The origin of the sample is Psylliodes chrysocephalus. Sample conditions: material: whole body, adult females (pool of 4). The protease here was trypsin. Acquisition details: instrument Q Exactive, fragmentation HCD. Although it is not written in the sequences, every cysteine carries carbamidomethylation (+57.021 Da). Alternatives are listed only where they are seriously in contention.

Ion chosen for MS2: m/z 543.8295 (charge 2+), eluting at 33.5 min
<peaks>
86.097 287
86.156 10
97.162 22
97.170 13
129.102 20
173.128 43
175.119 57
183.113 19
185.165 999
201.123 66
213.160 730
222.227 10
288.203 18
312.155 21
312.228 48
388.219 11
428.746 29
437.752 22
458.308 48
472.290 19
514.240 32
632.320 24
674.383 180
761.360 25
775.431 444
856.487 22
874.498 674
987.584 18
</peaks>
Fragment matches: 175.12: y1+ | 288.20: y2+ | 458.31: y4+ | 674.38: y6+ | 775.43: y7+ | 388.22: y7++ | 874.50: y8+ | 437.75: y8++ | 987.58: y9+ | 213.16: b2+ | 312.23: b3+ | 856.49: y8-H2O+ | 428.75: y8-H2O++ | 185.17: a2+ | 173.13: internal VT-CO | 183.11: internal VT-H2O | 201.12: internal VT | 86.10: imm(L/I)
Putative peptide: VIVTESGIIR
Estimated confidence: firm, 99%
Modified residues: none
Intensity explained: 95%
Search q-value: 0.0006
Protein: Uncharacterized protein (PSYICH_LOCUS1829, A0A9P0CFR6)
Protein positions: 24-33
Precursor neutral mass: 1085.644 Da